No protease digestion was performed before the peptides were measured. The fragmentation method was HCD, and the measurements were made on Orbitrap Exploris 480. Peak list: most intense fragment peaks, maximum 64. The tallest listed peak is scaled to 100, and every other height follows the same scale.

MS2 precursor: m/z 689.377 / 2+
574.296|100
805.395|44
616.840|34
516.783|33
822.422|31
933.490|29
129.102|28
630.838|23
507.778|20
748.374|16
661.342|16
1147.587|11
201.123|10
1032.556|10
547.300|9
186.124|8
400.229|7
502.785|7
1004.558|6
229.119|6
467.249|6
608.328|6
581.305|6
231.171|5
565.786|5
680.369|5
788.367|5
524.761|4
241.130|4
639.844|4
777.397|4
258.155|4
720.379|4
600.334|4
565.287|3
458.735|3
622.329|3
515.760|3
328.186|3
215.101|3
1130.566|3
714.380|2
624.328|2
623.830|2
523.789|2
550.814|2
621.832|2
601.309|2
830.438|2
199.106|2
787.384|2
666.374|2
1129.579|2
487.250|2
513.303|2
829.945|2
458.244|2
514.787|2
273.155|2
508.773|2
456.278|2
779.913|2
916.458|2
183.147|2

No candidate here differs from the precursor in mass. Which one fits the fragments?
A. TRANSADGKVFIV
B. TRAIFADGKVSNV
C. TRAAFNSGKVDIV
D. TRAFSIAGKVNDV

(C)
The b and y ion matches total 6 for A, 2 for B, 14 for C and 2 for D.

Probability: 99%
Fragment assignments: int GK 186.124, int DI-CO 201.123, int VD 215.101, int DI 229.119, y2 231.171, b2-NH3 241.130, b2 258.155, int SGK 273.155, y3-H2O 328.186, b4 400.229, b9-H2O 2+ 458.244, b9-NH3 2+ 458.735, b9 2+ 467.249, b10-H2O 2+ 507.778, b10 2+ 516.783, b5 547.300, b11-H2O 2+ 565.287, b11-NH3 2+ 565.786, b11 2+ 574.296, b12-H2O 2+ 621.832, b12-NH3 2+ 622.329, b12 2+ 630.838, b6 661.342, p-H2O 2+ 680.369, a7 720.379, b7 748.374, a8 777.397, b8-H2O 787.384, b8-NH3 788.367, b8 805.395, b9-NH3 916.458, b9 933.490, a10 1004.558, b10 1032.556, b11-H2O 1129.579, b11-NH3 1130.566, b11 1147.587